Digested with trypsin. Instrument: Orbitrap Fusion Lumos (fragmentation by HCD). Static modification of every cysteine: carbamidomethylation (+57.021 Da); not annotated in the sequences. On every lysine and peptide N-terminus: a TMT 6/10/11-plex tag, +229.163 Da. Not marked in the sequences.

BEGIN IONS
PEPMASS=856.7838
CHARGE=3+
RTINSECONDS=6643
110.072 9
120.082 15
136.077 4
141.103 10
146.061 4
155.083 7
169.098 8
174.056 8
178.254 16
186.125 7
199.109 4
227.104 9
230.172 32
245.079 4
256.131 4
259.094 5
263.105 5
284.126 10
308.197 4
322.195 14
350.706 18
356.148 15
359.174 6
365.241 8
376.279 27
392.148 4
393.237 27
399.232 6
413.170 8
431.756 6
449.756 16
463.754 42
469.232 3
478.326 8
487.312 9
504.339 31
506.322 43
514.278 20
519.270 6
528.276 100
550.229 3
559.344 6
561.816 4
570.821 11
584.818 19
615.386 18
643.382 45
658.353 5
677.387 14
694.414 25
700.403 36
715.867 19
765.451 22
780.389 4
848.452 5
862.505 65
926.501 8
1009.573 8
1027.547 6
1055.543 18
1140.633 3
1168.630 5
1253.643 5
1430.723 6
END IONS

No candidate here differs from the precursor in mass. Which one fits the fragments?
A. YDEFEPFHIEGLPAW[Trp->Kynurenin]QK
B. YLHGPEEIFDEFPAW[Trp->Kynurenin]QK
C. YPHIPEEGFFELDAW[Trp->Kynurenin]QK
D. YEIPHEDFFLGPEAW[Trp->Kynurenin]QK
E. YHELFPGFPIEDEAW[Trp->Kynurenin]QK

Best fit: B

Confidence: 90%
Fragment ions:
immonium H 110.072
immonium F 120.082
immonium Y 136.077
internal PA-CO 141.103
internal GP 155.083
internal PA 169.098
internal PE-CO 199.109
internal PE 227.104
intact tag 230.172
internal DE 245.079
internal EE 259.094
internal FD 263.105
internal GPE 284.126
b3²⁺ 322.195
b4²⁺ 350.706
internal PEE 356.148
internal PAW[Trp->Kynurenin] 359.174
a1 365.241
y1 376.279
internal FDE 392.148
b1 393.237
b5²⁺ 399.232
internal GPEE 413.170
y5²⁺ 431.756
b6²⁺ 463.754
internal PEEI 469.232
a2 478.326
y2-NH3 487.312
y2 504.339
b2 506.322
b7-H2O²⁺ 519.270
b7²⁺ 528.276
b8²⁺ 584.818
a3 615.386
b3 643.382
b9²⁺ 658.353
y3-NH3 677.387
y3 694.414
b4 700.403
b10²⁺ 715.867
y4 765.451
b11²⁺ 780.389
y5 862.505
b6 926.501
y6 1009.573
a7 1027.547
b7 1055.543
a8 1140.633
b8 1168.630
y8 1253.643
b10 1430.723